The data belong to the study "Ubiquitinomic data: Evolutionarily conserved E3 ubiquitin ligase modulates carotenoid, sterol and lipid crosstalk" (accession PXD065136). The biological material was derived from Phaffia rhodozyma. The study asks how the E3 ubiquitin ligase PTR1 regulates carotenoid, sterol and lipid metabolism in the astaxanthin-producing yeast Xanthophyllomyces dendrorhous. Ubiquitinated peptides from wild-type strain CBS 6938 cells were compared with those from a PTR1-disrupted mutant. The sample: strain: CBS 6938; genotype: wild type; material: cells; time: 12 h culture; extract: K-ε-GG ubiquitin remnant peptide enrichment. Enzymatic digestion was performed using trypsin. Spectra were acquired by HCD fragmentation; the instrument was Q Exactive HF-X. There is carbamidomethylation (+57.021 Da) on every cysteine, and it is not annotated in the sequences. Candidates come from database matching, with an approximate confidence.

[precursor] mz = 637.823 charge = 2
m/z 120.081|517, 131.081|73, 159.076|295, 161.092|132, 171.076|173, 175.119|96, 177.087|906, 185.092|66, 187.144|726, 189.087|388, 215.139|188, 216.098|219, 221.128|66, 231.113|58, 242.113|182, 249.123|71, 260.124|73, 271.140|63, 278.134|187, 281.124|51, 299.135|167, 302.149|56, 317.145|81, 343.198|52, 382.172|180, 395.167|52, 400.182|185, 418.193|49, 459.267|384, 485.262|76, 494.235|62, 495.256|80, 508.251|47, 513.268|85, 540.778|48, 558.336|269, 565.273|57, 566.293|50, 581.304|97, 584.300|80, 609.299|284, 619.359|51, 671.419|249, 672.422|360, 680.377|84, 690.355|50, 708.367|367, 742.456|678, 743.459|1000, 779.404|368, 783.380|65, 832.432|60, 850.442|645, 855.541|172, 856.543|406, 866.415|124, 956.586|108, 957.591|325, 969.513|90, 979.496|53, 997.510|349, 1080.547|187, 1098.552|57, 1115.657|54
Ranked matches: {"TIQEHVAAFTSA": "near certain"}
Chemical formula: C56H87N15O19
Calculated mass: 1273.6303 Da
Explained intensity: 52%
Backbone bonds with an ion: 8 of 11
Source protein: ATP synthase subunit alpha (A0A0F7SX45)
Measured neutral mass: 1273.631 Da
Peak assignments:
m/z 120.081|517 F immonium, 131.081|73 n/a, 159.076|295 y2-H2O, 161.092|132 internal TS-CO, 171.076|173 internal TS-H2O, 175.119|96 n/a, 177.087|906 y2, 185.092|66 n/a, 187.144|726 a2, 189.087|388 internal TS, 215.139|188 b2, 216.098|219 n/a, 221.128|66 internal FT-CO, 231.113|58 internal FT-H2O, 242.113|182 n/a, 249.123|71 internal FT, 260.124|73 y3-H2O, 271.140|63 n/a, 278.134|187 y3, 281.124|51 n/a, 299.135|167 n/a, 302.149|56 n/a, 317.145|81 n/a, 343.198|52 b3, 382.172|180 n/a, 395.167|52 internal QEH, 400.182|185 n/a, 418.193|49 n/a, 459.267|384 n/a, 485.262|76 n/a, 494.235|62 internal QEHV, 495.256|80 n/a, 508.251|47 internal IQEH, 513.268|85 n/a, 540.778|48 b10-H2O++, 558.336|269 n/a, 565.273|57 n/a, 566.293|50 n/a, 581.304|97 a5, 584.300|80 n/a, 609.299|284 b5, 619.359|51 n/a, 671.419|249 n/a, 672.422|360 n/a, 680.377|84 n/a, 690.355|50 b6-H2O, 708.367|367 b6, 742.456|678 n/a, 743.459|1000 n/a, 779.404|368 b7, 783.380|65 n/a, 832.432|60 b8-H2O, 850.442|645 b8, 855.541|172 n/a, 856.543|406 n/a, 866.415|124 n/a, 956.586|108 n/a, 957.591|325 n/a, 969.513|90 a9, 979.496|53 b9-H2O, 997.510|349 b9, 1080.547|187 b10-H2O, 1098.552|57 b10, 1115.657|54 n/a
Further peaks fit a co-eluting peptide: TGGTTIALVGQVR (2+), giving y1 175.119, b3 216.098, b4 317.145, b5 418.193, y4 459.267, y5 558.336, y6 671.419, y7 742.456, y8 855.541, y9 956.586